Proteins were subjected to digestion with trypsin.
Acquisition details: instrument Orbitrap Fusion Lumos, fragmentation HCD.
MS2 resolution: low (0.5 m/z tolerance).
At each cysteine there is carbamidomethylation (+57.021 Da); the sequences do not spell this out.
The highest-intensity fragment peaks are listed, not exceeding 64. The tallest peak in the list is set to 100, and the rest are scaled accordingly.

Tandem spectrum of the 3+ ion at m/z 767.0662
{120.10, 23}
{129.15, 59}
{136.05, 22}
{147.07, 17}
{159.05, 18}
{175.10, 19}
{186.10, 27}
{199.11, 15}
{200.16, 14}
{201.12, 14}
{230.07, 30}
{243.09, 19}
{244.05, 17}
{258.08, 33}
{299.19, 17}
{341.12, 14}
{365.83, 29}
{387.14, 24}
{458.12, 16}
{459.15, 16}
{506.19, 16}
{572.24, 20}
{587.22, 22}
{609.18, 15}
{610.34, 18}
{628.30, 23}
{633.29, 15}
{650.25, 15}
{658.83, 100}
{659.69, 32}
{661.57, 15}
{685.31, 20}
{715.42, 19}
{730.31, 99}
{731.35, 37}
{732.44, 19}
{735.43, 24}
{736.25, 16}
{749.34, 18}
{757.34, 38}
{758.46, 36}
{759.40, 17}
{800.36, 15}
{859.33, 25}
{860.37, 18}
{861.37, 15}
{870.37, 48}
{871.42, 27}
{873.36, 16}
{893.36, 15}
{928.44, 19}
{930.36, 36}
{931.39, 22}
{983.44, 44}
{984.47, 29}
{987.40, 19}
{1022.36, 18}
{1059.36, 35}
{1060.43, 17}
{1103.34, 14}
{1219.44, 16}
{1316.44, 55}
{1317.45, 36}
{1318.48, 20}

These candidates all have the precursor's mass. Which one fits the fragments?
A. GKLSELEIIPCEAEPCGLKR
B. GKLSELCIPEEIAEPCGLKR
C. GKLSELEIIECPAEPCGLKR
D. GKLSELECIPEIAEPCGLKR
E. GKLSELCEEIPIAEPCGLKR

Answer: A

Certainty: confident
Annotation: 658.83 is y11(2+) | 730.31 is y6 | 1316.44 is y11 | 870.37 is b8 | 983.44 is b9 | 757.34 is b7 | 731.35 is y6 13C | 1317.45 is y11 13C | 930.36 is y8 | 1059.36 is y9 | 258.08 is b5(2+) | 365.83 is y6(2+) | 984.47 is b9 13C | 871.42 is b8 13C | 186.10 is b2 | 859.33 is y7 | 628.30 is b6 | 931.39 is y8 13C | 685.31 is b12(2+) | 175.10 is y1 | 715.42 is y12(2+) | 610.34 is y10(2+) or b6-H2O | 1060.43 is y9 13C | 299.19 is b3 | 1219.44 is y10 | 893.36 is y15(2+) | 633.29 is y5